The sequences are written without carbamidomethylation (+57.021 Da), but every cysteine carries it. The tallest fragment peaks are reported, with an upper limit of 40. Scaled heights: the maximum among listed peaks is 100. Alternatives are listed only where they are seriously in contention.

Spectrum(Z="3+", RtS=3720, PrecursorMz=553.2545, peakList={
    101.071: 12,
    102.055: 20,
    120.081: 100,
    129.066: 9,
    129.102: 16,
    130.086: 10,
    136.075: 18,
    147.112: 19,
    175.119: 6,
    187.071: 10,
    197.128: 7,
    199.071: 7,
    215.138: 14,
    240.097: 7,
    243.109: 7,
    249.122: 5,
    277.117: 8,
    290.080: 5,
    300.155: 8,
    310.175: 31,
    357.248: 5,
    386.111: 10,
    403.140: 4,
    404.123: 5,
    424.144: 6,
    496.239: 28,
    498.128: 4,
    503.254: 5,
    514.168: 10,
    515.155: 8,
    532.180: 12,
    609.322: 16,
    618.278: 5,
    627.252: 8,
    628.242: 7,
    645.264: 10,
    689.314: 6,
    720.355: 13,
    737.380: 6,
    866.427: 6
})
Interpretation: QNCELFEQLGEYK, confident
Modifications: only the fixed ones | Chemical formula: C72H108N18O25S | Monoisotopic mass: 1656.7454 Da | Share of listed intensity explained: 83% | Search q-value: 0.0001 | Protein: Albumin (ALB, P02768) | Measured neutral mass: 1656.742 Da | Residues whose order the peaks leave open: Q1-N2, G10-E11
Fragment ions:
mz,ion
147.11,y(1) +K
310.18,y(2) +Y
496.24,y(4) +GE
609.32,y(5) +L
737.38,y(6) +Q
866.43,y(7) +E
243.11,b(2) +QN
403.14,b(3) +C
532.18,b(4) +E
645.26,b(5) +L
129.10,y(1)-H2O
130.09,y(1)-NH3
720.36,y(6)-NH3
386.11,b(3)-NH3
514.17,b(4)-H2O
515.16,b(4)-NH3
627.25,b(5)-H2O
628.24,b(5)-NH3
101.07,a(1)
187.07,GE internal
249.12,FE-CO internal
277.12,FE internal
290.08,CE internal
300.16,LGE internal
404.12,NCE internal
102.06,imm. E
120.08,imm. F
136.08,imm. Y

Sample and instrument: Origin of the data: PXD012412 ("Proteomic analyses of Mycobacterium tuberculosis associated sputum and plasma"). The study covers Mycobacterium tuberculosis and Homo sapiens. Sample conditions: extract: FASP tryptic digest. Proteolysis was carried out with trypsin. MS/MS on Q Exactive, fragmentation by HCD.